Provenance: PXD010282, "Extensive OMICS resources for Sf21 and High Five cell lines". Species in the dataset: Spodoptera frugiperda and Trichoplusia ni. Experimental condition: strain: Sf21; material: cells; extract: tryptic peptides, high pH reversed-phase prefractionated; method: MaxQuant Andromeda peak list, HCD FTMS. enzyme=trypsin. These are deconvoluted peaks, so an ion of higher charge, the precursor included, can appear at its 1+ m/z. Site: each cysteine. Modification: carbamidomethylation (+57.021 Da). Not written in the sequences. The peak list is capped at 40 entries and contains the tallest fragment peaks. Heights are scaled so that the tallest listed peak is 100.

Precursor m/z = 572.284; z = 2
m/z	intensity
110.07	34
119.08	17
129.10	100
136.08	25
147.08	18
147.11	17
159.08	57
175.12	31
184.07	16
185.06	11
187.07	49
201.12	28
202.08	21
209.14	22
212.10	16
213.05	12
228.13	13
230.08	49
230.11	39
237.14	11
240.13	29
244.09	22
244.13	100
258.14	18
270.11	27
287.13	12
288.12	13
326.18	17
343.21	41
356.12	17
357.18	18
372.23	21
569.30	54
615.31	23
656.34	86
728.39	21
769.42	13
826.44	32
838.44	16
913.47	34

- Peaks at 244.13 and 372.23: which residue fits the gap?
  The separation is 128.10, consistent with lysine (K) at residue mass 128.09.

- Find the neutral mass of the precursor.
  The neutral mass is 1142.553 Da, from (m/z − 1.00728) × 2.

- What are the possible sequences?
  DATQLNEKPQ (firm)

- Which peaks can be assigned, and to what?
  147.08 y1 | 159.08 a2 | 187.07 b2 | 244.13 y2 | 270.11 b3-H2O | 288.12 b3 | 357.18 int LNE | 372.23 y3 | 615.31 y5 | 728.39 y6 | 838.44 y7-H2O

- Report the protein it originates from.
  SFRICE_005555 (SFRICE_005555, A0A2H1VUY7, Spodoptera frugiperda), residues 195 to 204; the same sequence is also encoded elsewhere (other genes: 1).

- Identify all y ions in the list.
  y1, y2, y3, y5 and y6.

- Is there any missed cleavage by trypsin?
  No site was missed.

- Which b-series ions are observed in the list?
  b2 and b3.